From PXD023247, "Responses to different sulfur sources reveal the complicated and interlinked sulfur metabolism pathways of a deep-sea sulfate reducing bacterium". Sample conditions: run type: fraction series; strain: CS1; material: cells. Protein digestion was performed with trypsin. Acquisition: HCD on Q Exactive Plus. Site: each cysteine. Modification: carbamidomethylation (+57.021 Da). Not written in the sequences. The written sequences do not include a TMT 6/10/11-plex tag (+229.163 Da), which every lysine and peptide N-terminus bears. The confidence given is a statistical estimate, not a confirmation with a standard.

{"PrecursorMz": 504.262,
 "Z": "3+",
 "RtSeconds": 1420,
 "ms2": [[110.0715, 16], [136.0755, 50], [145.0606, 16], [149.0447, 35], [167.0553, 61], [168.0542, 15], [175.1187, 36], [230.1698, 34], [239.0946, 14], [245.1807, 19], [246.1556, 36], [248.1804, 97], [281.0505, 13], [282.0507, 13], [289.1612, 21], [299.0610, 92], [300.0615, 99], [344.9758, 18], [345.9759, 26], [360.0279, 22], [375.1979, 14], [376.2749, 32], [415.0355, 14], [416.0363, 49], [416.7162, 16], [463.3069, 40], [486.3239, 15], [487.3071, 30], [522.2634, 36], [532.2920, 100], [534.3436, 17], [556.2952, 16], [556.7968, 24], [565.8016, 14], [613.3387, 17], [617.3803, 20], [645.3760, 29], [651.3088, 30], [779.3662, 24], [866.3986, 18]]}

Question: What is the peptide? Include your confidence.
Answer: STGGISGAEFEAR (confident)

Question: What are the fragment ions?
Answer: 175.1187 is y1 | 230.1698 is tag ion | 246.1556 is y2 | 375.1979 is y3 | 522.2634 is y4 | 532.2920 is b4 | 617.3803 is a5 | 645.3760 is b5 | 651.3088 is y5 | 779.3662 is y7 | 866.3986 is y8

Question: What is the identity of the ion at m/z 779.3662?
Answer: The peak at m/z 779.3662 is y7: the last 7 residues (GAEFEAR), charge 1+.

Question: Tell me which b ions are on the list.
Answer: b4 and b5.